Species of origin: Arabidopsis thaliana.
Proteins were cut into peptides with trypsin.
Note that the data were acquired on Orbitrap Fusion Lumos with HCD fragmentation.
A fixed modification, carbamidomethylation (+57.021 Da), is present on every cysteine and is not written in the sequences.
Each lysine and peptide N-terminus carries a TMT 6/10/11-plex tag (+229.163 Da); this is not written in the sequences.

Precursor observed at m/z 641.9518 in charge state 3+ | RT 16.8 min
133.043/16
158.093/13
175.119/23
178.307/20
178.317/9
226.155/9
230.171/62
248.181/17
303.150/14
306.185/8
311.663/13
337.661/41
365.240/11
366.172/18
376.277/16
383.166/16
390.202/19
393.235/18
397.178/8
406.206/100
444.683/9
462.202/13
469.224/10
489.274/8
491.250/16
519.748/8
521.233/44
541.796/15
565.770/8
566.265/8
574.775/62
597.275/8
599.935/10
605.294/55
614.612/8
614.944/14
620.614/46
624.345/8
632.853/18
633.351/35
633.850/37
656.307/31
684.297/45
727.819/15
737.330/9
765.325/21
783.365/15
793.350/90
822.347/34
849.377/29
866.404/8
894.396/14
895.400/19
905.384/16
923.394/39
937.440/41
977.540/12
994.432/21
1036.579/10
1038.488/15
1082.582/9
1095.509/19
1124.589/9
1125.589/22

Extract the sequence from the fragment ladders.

With m/z 641.9518 and charge 3+, the precursor has a neutral mass of 1922.834 Da.

y ladder from the C-terminus, baseline water + proton = 19.018:
y1 175.119: +156.101 = R
y 406.206: +231.087 = a gap that may be A + C(+57.02) (this step gives no order)
y 521.233: +115.027 = D
y 684.297: +163.064 = Y
y 783.365: +99.068 = V
From the last y ion up to MH+: 1140.48 = an unread stretch

b ladder (N-terminus first), start = proton (1.007):
b1 390.202: +389.195 = C(+57.02) with the terminal +229.16
b2 491.250: +101.048 = T
b3 605.294: +114.044 = N
b4 765.325: +160.031 = C(+57.02)
b5 822.347: +57.022 = G
b6 923.394: +101.047 = T
b7 994.432: +71.038 = A

Between the cleavages of b 994.432 and y 783.365, by the precursor mass: 147.05 = M(+15.99)

That gives CTNCGTAM[Oxidation]VYD{231.087}R; these steps do not settle the rest.

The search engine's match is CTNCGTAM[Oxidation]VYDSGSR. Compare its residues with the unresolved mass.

231.087: SGS, 231.086 by calculation
The peptide's calculated mass is 1922.812 Da.

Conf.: strong
Ion assignments: 175.119 is y1+, 406.206 is y4+, 521.233 is y5+, 684.297 is y6+, 783.365 is y7+, 390.202 is b1+, 491.250 is b2+, 605.294 is b3+, 765.325 is b4+, 822.347 is b5+, 923.394 is b6+, 994.432 is b7+, 158.093 is y1-NH3+, 866.404 is y8-CH4SO+, 937.440 is y9-CH4SO+, 1038.488 is y10-CH4SO+, 1095.509 is y11-CH4SO+, 905.384 is b6-H2O+, 737.330 is a4+, 895.400 is a6+, 620.614 is parent-CH4SO+++, 133.043 is C(cam) immonium, 230.171 is intact tag